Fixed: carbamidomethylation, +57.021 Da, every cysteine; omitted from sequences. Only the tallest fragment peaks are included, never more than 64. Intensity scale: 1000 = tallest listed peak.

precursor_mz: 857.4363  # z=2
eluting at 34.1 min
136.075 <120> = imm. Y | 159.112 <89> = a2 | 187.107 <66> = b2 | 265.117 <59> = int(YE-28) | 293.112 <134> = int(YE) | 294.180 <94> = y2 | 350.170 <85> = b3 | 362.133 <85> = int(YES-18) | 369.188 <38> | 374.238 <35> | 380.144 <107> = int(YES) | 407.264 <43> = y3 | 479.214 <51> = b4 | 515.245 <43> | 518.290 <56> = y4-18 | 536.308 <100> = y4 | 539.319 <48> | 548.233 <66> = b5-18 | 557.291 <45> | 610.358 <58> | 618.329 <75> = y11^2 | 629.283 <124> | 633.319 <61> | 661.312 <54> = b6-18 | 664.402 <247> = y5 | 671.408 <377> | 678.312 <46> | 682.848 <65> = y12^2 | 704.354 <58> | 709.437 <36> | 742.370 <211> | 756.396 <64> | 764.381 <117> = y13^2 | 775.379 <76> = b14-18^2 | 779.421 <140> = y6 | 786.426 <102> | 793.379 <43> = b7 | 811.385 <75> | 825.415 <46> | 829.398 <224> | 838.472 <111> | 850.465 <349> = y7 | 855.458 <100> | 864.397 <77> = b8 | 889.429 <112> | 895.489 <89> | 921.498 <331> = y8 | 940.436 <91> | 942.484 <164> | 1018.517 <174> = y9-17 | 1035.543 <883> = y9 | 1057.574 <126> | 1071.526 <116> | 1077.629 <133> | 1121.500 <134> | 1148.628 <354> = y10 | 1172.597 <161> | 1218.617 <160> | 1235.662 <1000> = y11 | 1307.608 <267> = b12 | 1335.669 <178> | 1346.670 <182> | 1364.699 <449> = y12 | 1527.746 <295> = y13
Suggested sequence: SVYESLNAADKEIFK
Confidence: 99%
Molecular formula: C77H120N18O26; Theoretical neutral mass: 1712.8621 Da; Bonds covered: 12 of 14; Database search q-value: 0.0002; Neutral mass: 1712.858 Da; Order not shown by the fragments: S1-V2, F14-K15

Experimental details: The specimen is from Polytomella sp. SAG 198.80. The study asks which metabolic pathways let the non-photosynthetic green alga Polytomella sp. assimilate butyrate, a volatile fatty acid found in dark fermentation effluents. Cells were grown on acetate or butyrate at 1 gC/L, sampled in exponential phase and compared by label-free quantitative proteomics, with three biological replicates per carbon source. Proteins were proteolysed with trypsin. The instrument used was Q Exactive HF.